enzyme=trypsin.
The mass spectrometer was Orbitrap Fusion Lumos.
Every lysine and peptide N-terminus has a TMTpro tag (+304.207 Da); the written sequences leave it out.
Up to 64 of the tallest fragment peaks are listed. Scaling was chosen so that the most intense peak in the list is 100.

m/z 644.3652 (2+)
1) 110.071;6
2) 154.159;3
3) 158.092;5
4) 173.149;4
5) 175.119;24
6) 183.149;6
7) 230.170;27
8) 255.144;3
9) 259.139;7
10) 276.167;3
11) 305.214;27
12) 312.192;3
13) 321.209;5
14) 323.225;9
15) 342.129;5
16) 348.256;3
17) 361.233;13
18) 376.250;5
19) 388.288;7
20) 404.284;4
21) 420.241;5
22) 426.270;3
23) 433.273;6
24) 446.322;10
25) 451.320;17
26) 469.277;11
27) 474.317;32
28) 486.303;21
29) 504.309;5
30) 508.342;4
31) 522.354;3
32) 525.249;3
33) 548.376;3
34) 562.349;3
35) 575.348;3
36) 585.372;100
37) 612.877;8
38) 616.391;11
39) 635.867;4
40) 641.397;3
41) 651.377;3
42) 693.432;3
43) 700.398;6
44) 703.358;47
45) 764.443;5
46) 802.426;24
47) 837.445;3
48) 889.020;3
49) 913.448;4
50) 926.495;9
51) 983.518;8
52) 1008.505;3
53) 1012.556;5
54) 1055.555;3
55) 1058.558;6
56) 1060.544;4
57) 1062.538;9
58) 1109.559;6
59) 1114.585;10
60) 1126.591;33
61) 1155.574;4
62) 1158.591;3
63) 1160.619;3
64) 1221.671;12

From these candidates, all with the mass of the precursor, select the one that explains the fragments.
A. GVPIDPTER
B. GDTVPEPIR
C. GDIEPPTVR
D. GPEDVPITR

D: GPEDVPITR.

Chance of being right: 0.99
Fragment annotation: 158.092: y1-NH3; 175.119: y1; 259.139: y2-NH3; 276.167: y2; 305.214: intact tag; 312.192: internal PIT; 342.129: internal PED; 469.277: y4-NH3; 486.303: y4; 585.372: y5; 700.398: y6; 703.358: b4; 802.426: b5; 926.495: y8; 1012.556: b7